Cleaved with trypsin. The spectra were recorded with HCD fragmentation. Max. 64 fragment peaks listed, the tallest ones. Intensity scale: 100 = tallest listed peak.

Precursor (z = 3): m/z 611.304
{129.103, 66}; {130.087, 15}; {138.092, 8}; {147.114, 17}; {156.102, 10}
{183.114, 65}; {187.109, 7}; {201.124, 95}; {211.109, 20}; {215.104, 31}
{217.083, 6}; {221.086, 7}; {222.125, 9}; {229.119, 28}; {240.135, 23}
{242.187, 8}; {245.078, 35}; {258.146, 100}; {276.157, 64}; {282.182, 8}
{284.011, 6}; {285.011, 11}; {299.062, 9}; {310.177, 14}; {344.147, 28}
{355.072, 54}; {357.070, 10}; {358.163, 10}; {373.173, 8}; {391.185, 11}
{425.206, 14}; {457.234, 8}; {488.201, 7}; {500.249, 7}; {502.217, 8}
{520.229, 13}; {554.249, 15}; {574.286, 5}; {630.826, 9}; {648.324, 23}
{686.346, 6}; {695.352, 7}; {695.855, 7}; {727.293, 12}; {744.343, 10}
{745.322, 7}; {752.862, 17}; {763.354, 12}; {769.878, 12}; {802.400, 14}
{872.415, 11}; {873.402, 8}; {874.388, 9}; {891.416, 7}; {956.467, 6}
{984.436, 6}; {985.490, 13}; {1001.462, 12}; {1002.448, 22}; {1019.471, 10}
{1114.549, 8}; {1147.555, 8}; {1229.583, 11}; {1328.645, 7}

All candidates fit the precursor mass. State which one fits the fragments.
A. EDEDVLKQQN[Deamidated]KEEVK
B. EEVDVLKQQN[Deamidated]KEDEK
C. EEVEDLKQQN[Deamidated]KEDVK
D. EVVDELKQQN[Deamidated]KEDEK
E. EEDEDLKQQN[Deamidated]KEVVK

EVVDELKQQN[Deamidated]KEDEK (D). How many b and y ions does each candidate match? 3 for A, 12 for B, 2 for C, 15 for D and 2 for E.

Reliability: very strong, 99%
Assignments: 129.103: y1-H2O; 130.087: y1-NH3; 147.114: y1; 187.109: internal VD-CO; 201.124: a2; 211.109: b2-H2O; 215.104: internal VD; 217.083: internal DE-CO; 229.119: b2; 242.187: internal LK; 245.078: internal DE; 258.146: y2-H2O; 276.157: y2; 310.177: b3-H2O; 344.147: internal VDE; 358.163: internal DEL; 373.173: y3-H2O; 391.185: y3; 425.206: b4-H2O; 457.234: internal VDEL; 488.201: internal N[Deamidated]KED; 500.249: internal KQQN[Deamidated]; 502.217: y4-H2O; 520.229: y4; 554.249: b5-H2O; 574.286: y9++; 630.826: y10++; 648.324: y5; 686.346: y11-H2O++; 695.352: y11++; 695.855: y11++ iso1; 752.862: y12++; 763.354: y6; 769.878: b13-H2O++; 802.400: y13++; 873.402: y7-H2O; 874.388: y7-NH3; 891.416: y7; 1001.462: y8-H2O; 1002.448: y8-NH3; 1019.471: y8; 1147.555: y9